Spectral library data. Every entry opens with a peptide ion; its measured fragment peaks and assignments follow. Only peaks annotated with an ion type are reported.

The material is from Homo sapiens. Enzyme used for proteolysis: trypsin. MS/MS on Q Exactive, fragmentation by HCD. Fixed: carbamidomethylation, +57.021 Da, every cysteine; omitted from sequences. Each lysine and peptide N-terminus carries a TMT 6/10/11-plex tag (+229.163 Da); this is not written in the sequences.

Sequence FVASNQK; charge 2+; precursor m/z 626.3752
mz=230.170 int=999 <tag ion>
mz=349.243 int=195 <a1>
mz=376.275 int=312 <y1>
mz=377.238 int=370 <b1>
mz=448.311 int=58 <a2>
mz=476.307 int=202 <b2>
mz=487.308 int=49 <y2-NH3>
mz=504.334 int=79 <y2>
mz=547.343 int=145 <b3>
mz=601.350 int=25 <y3-NH3>
mz=617.367 int=27 <p-H2O^2+>
mz=617.862 int=69 <p-NH3^2+>
mz=618.373 int=52 <y3>
mz=634.375 int=55 <b4>
mz=705.408 int=164 <y4>
mz=748.419 int=62 <b5>
mz=776.447 int=194 <y5>
mz=875.512 int=180 <y6>
mz=876.475 int=25 <b6>
mz=877.476 int=25 <b6 13C>
Match confidence: 99%

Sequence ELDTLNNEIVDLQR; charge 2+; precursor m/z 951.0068
mz=158.092 int=56 <y1-NH3>
mz=175.119 int=373 <y1>
mz=229.093 int=47 <int(NN)>
mz=230.170 int=433 <tag ion>
mz=242.149 int=55 <int(LQ)>
mz=244.093 int=46 <int(NE)>
mz=286.151 int=93 <y2-NH3>
mz=303.178 int=78 <y2>
mz=328.187 int=44 <int(IVD)>
mz=331.218 int=282 <a1>
mz=357.177 int=39 <int(NEI)>
mz=358.135 int=47 <int(NNE)>
mz=359.212 int=544 <b1>
mz=399.235 int=60 <y3-NH3>
mz=416.261 int=999 <y3>
mz=444.302 int=75 <a2>
mz=472.297 int=177 <b2>
mz=514.262 int=50 <y4-NH3>
mz=531.289 int=108 <y4>
mz=587.323 int=707 <b3>
mz=630.356 int=74 <y5>
mz=660.376 int=40 <a4>
mz=670.360 int=66 <b4-H2O>
mz=688.371 int=274 <b4>
mz=743.440 int=155 <y6>
mz=773.461 int=63 <a5>
mz=783.445 int=41 <b5-H2O>
mz=801.455 int=205 <b5>
mz=872.485 int=51 <y7>
mz=915.498 int=177 <b6>
mz=942.007 int=87 <p-H2O^2+>
mz=942.500 int=145 <p-NH3^2+>
mz=969.501 int=49 <y8-NH3>
mz=986.527 int=84 <y8>
mz=1029.541 int=112 <b7>
mz=1083.540 int=68 <y9-NH3>
mz=1100.569 int=158 <y9>
mz=1130.587 int=66 <a8>
mz=1141.557 int=53 <b8-NH3>
mz=1158.583 int=308 <b8>
mz=1213.652 int=103 <y10>
mz=1271.667 int=118 <b9>
mz=1297.672 int=38 <y11-NH3>
mz=1314.700 int=428 <y11>
mz=1370.735 int=56 <b10>
mz=1429.725 int=130 <y12>
mz=1468.736 int=58 <b11-NH3>
mz=1485.764 int=175 <b11>
mz=1542.811 int=213 <y13>
Match confidence: 90%